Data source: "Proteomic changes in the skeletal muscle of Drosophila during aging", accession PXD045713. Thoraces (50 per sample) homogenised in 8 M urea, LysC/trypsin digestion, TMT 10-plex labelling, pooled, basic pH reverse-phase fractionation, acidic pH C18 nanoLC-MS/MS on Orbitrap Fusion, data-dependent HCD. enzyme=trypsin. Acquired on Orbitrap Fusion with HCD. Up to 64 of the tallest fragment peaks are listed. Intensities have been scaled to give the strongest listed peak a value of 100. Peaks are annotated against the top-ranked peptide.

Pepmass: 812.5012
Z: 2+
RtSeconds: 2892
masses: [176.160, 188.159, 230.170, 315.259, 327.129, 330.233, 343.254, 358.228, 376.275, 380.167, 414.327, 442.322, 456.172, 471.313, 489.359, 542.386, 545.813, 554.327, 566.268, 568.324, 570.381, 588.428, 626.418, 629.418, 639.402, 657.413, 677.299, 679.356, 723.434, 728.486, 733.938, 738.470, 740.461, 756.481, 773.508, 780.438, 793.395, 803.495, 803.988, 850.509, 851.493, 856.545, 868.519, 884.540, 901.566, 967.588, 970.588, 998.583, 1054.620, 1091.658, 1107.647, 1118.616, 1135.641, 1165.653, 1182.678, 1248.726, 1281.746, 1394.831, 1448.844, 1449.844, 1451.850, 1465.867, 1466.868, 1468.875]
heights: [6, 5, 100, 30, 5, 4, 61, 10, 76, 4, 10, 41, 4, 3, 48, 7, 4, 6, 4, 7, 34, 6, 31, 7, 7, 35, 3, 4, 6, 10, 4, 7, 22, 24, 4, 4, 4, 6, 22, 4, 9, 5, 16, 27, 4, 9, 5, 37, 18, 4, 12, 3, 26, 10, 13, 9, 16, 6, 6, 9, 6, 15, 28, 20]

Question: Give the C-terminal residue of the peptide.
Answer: K (lysine).

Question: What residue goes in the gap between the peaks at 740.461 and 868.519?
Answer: The interval measures 128.058 and matches glutamine (Q), residue mass 128.059.

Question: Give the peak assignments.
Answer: 376.275 (y1 +K[TMT6plex]), 489.359 (y2 +I), 626.418 (y3 +H), 740.461 (y4 +N), 868.519 (y5 +Q), 967.588 (y6 +V), 1054.620 (y7 +S), 1182.678 (y8 +Q), 1281.746 (y9 +V), 343.254 (b1 +[TMT6plex]-L), 442.322 (b2 +V), 570.381 (b3 +Q), 657.413 (b4 +S), 756.481 (b5 +V), 884.540 (b6 +Q), 998.583 (b7 +N), 1135.641 (b8 +H), 568.324 (b8++), 1248.726 (b9 +I), 723.434 (y4-NH3), 851.493 (y5-NH3), 1165.653 (y8-NH3), 639.402 (b4-H2O), 738.470 (b5-H2O), 1118.616 (b8-NH3), 315.259 (a1), 414.327 (a2), 542.386 (a3), 629.418 (a4), 728.486 (a5), 856.545 (a6), 970.588 (a7), 1107.647 (a8), 803.495 (precursor-H2O++), 803.988 (precursor-NH3++), 380.167 (internal QNH), 230.170 (tag ion)

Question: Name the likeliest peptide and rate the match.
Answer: [TMT6plex]-LVQSVQNHIK[TMT6plex]
Estimated probability: 99%
Not ruled out: nothing close